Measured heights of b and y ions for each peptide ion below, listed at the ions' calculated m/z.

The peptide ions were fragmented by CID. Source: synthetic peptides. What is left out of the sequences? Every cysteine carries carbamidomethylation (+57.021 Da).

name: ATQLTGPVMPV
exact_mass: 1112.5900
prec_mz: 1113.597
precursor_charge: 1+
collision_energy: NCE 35
mz_array: [542.301, 572.304, 599.322, 700.370, 768.425, 813.454, 899.466, 941.512, 996.518]
intensity_array: [7, 2, 9, 5, 16, 2, 100, 2, 3]
label: ["y(5)", "b(6)", "y(6)", "y(7)", "b(8)", "y(8)", "b(9)", "y(9)", "b(10)"]

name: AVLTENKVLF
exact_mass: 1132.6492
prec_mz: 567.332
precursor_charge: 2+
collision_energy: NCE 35
mz_array: [166.086, 171.113, 279.170, 284.197, 378.239, 385.245, 428.250, 482.279, 484.792, 506.334, 514.287, 620.377, 628.330, 749.419, 756.425, 850.467, 855.493, 963.551, 968.578]
intensity_array: [16, 2, 39, 6, 2, 3, 19, 25, 85, 1, 5, 7, 1, 7, 7, 16, 88, 10, 100]
label: ["y(1)", "b(2)", "y(2)", "b(3)", "y(3)", "b(4)", "b(8)^2", "y(8)^2", "b(9)^2", "y(4)", "b(5)", "y(5)", "b(6)", "y(6)", "b(7)", "y(7)", "b(8)", "y(8)", "b(9)"]

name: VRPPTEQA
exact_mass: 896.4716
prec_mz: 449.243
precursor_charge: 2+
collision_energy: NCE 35
mz_array: [218.114, 256.177, 340.690, 347.156, 399.709, 404.719, 545.257, 551.330, 642.309, 680.373, 808.431]
intensity_array: [5, 48, 5, 1, 3, 100, 2, 3, 59, 17, 3]
label: ["y(2)", "b(2)", "b(6)^2", "y(3)", "y(7)^2", "b(7)^2", "y(5)", "b(5)", "y(6)", "b(6)", "b(7)"]

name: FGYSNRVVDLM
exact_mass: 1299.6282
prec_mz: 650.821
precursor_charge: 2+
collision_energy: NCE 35
mz_array: [205.097, 263.142, 368.160, 378.169, 412.706, 455.193, 462.240, 477.238, 519.754, 548.776, 576.306, 577.287, 725.337, 732.407, 824.405, 846.450, 923.473, 933.482, 1038.500, 1096.546, 1151.584, 1153.567]
intensity_array: [2, 21, 4, 16, 4, 4, 9, 22, 96, 8, 81, 40, 14, 4, 34, 7, 100, 16, 49, 4, 18, 2]
label: ["b(2)", "y(2)", "b(3)", "y(3)", "b(7)^2", "b(4)", "b(8)^2", "y(4)", "b(9)^2", "y(9)^2", "y(5)", "y(10)^2", "b(6)", "y(6)", "b(7)", "y(7)", "b(8)", "y(8)", "b(9)", "y(9)", "b(10)", "y(10)"]

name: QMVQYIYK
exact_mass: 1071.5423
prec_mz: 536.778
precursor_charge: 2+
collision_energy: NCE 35
mz_array: [260.106, 293.665, 310.176, 357.695, 359.175, 407.229, 423.260, 472.749, 487.233, 586.324, 714.382, 763.381, 813.451, 926.444, 944.491]
intensity_array: [11, 2, 51, 4, 13, 34, 29, 2, 2, 100, 66, 3, 37, 5, 3]
label: ["b(2)", "y(4)^2", "y(2)", "y(5)^2", "b(3)", "y(6)^2", "y(3)", "y(7)^2", "b(4)", "y(4)", "y(5)", "b(6)", "y(6)", "b(7)", "y(7)"]

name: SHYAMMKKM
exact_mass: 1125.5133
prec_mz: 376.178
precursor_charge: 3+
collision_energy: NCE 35
mz_array: [150.058, 225.098, 269.148, 278.153, 334.668, 370.187, 388.162, 406.248, 425.191, 451.718, 459.199, 489.238, 520.248, 537.289, 590.239, 668.329, 721.280, 849.375]
intensity_array: [11, 55, 5, 8, 5, 34, 11, 16, 5, 100, 21, 53, 16, 18, 13, 8, 5, 5]
label: ["y(1)", "b(2)", "y(4)^2", "y(2)", "y(5)^2", "y(6)^2", "b(3)", "y(3)", "b(7)^2", "y(7)^2", "b(4)", "b(8)^2", "y(8)^2", "y(4)", "b(5)", "y(5)", "b(6)", "b(7)"]

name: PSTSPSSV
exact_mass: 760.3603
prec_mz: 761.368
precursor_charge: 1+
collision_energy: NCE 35
mz_array: [286.140, 292.150, 373.172, 389.203, 470.225, 476.235, 557.257, 577.283, 644.289, 664.315]
intensity_array: [2, 3, 19, 100, 8, 24, 8, 9, 22, 5]
label: ["b(3)", "y(3)", "b(4)", "y(4)", "b(5)", "y(5)", "b(6)", "y(6)", "b(7)", "y(7)"]

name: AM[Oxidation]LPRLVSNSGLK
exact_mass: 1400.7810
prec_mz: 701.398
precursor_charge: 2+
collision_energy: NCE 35
mz_array: [535.819, 571.803, 585.318, 592.362, 605.325, 628.345, 665.879, 797.470, 1070.632, 1142.599, 1255.683]
intensity_array: [67, 33, 33, 67, 100, 67, 100, 67, 33, 67, 100]
label: ["y(10)^2", "b(11)^2", "b(5)", "y(11)^2", "y(6)", "b(12)^2", "y(12)^2", "b(7)", "y(10)", "b(11)", "b(12)"]

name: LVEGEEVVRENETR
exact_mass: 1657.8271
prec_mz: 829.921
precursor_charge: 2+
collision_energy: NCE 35
mz_array: [276.167, 342.202, 399.224, 405.209, 452.236, 501.770, 519.252, 528.266, 566.291, 570.798, 627.820, 630.813, 648.295, 657.309, 659.323, 692.341, 723.845, 742.865, 756.377, 773.379, 804.396, 855.446, 903.464, 1002.533, 1011.547, 1131.575, 1140.589, 1254.632, 1317.639, 1383.675, 1484.723]
intensity_array: [24, 3, 2, 4, 3, 20, 19, 3, 19, 4, 2, 12, 14, 7, 100, 1, 8, 2, 10, 11, 4, 4, 3, 4, 12, 2, 20, 9, 2, 53, 13]
label: ["y(2)", "b(3)", "b(4)", "y(3)", "y(7)^2", "y(8)^2", "y(4)", "b(5)", "y(9)^2", "b(10)^2", "b(11)^2", "y(10)^2", "y(5)", "b(6)", "y(11)^2", "b(12)^2", "y(12)^2", "b(13)^2", "b(7)", "y(13)^2", "y(6)", "b(8)", "y(7)", "y(8)", "b(9)", "y(9)", "b(10)", "b(11)", "y(11)", "b(12)", "b(13)"]

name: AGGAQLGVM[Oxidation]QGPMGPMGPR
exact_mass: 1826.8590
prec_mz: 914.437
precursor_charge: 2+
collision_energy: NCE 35
mz_array: [272.172, 329.193, 385.183, 450.215, 460.234, 498.267, 514.244, 555.289, 557.286, 587.762, 614.308, 637.296, 654.357, 665.807, 722.349, 745.348, 786.378, 801.392, 821.897, 842.401, 850.407, 878.918, 899.423, 929.451, 986.472, 1027.481, 1083.525, 1174.517, 1214.566, 1271.587, 1273.585, 1330.606, 1368.640, 1443.691, 1499.680, 1556.702, 1571.749, 1653.755]
intensity_array: [4, 17, 7, 1, 3, 16, 1, 8, 29, 3, 81, 9, 26, 4, 14, 5, 16, 20, 7, 65, 18, 10, 70, 13, 22, 45, 3, 89, 39, 24, 21, 100, 1, 28, 24, 6, 2, 3]
label: ["y(2)", "y(3)", "b(5)", "y(9)^2", "y(4)", "b(6)", "y(10)^2", "b(7)", "y(5)", "y(11)^2", "y(6)", "y(12)^2", "b(8)", "y(13)^2", "y(14)^2", "y(7)", "y(15)^2", "b(9)", "y(16)^2", "y(8)", "y(17)^2", "y(18)^2", "y(9)", "b(10)", "b(11)", "y(10)", "b(12)", "y(11)", "b(13)", "b(14)", "y(12)", "y(13)", "b(15)", "y(14)", "b(16)", "b(17)", "y(15)", "b(18)"]

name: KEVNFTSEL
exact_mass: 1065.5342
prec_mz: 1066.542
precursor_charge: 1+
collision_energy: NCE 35
mz_array: [357.213, 449.224, 471.256, 596.293, 618.325, 710.336, 719.372, 806.404, 809.404, 935.447, 938.447]
intensity_array: [5, 2, 5, 3, 29, 7, 30, 31, 5, 100, 2]
label: ["b(3)", "y(4)", "b(4)", "y(5)", "b(5)", "y(6)", "b(6)", "b(7)", "y(7)", "b(8)", "y(8)"]